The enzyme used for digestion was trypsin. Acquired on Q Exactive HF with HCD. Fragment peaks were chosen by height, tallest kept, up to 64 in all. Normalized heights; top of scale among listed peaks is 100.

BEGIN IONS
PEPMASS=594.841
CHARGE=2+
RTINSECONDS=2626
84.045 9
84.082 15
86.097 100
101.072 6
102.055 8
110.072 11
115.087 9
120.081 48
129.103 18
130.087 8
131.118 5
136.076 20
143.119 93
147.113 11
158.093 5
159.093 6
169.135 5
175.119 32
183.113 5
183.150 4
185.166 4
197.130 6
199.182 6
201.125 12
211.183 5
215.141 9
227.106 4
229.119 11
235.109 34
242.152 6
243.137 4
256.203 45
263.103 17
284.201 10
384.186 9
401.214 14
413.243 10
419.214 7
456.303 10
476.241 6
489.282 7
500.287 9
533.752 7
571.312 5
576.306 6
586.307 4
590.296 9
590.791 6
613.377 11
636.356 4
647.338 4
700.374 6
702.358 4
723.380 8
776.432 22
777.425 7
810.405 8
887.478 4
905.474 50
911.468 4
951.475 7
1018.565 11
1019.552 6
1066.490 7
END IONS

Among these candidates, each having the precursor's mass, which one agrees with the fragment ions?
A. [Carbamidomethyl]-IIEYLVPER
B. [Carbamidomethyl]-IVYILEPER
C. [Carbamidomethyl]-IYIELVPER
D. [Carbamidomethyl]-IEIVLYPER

A ([Carbamidomethyl]-IIEYLVPER). Matched b and y ions by option: 10 for A, 3 for B, 6 for C and 5 for D.

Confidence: 0.85
What each peak is: 175.119 (y1); 401.214 (y3); 500.287 (y4); 613.377 (y5); 776.432 (y6); 905.474 (y7); 1018.565 (y8); 284.201 (b2); 413.243 (b3); 576.306 (b4); 158.093 (y1-17); 384.186 (y3-17); 887.478 (y7-18); 143.119 (a1); 256.203 (a2); 169.135 (internal-VP-28); 197.130 (internal-VP); 215.141 (internal-IE-28); 227.106 (internal-PE); 243.137 (internal-IE); 84.045 (imm(E-18)); 86.097 (imm(L/I)); 102.055 (imm(E)); 136.076 (imm(Y))